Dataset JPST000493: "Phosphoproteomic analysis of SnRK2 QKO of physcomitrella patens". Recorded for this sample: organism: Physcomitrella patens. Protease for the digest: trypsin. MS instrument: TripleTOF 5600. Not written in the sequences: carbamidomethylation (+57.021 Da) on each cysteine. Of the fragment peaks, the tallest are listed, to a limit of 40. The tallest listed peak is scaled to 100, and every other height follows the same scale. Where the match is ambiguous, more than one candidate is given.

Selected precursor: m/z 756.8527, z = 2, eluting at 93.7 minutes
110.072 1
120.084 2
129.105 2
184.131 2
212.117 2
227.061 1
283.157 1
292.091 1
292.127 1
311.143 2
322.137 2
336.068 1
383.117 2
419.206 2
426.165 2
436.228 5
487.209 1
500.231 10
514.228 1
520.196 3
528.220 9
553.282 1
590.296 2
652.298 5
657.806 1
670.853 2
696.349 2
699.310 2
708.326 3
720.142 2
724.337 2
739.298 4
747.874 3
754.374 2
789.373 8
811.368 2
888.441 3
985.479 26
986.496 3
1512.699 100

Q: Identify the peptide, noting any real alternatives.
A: FADGHPVHTDFNR
Confidence in the match: almost certain

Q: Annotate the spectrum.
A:
ion	m/z
immonium H	110.07
y3-17	419.21
y3	436.23
b5	528.22
y10^2	590.30
y5	652.30
b7	724.34
y6	789.37
y7	888.44
y8	985.48
prec	1512.70

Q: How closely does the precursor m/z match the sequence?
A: The deviation from the calculated m/z of 756.8526 is +0.2 ppm.

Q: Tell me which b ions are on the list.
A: b5 and b7.